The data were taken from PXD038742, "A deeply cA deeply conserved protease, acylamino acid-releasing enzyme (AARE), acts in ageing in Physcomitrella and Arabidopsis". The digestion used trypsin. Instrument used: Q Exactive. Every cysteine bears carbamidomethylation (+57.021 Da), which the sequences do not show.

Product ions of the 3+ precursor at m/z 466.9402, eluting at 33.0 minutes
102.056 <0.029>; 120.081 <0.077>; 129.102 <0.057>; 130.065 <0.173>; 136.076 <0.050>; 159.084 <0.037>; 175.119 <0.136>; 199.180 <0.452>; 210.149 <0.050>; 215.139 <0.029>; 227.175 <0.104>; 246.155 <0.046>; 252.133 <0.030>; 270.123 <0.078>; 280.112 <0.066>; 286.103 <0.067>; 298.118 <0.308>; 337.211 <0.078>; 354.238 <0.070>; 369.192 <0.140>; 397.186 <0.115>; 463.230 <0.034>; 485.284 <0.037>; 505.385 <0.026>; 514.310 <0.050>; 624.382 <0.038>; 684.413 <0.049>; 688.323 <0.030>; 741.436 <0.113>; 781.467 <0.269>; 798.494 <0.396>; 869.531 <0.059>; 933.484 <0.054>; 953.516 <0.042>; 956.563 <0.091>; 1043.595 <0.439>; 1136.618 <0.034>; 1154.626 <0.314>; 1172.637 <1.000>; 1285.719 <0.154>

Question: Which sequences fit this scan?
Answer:
- LIESSAPGIISRR (confidence 99%)

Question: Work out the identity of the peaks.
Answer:
* 1172.637 = y11
* 199.180 = a2
* 1043.595 = y10
* 798.494 = y7
* 1154.626 = y11-H2O
* 781.467 = y7-NH3
* 1285.719 = y12
* 175.119 = y1
* 227.175 = b2
* 956.563 = y9
* 869.531 = y8
* 514.310 = y4-NH3
* 684.413 = y6-NH3
* 624.382 = int PGIISR
* 102.056 = Imm-E

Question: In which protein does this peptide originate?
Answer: ATP synthase subunit alpha, chloroplastic (atpA, Q6YXK3, Physcomitrium patens), residues 129 to 141.

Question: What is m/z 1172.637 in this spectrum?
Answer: The ion observed at m/z 1172.637 is y11. It represents the last 11 residues (ESSAPGIISRR), charge 1+.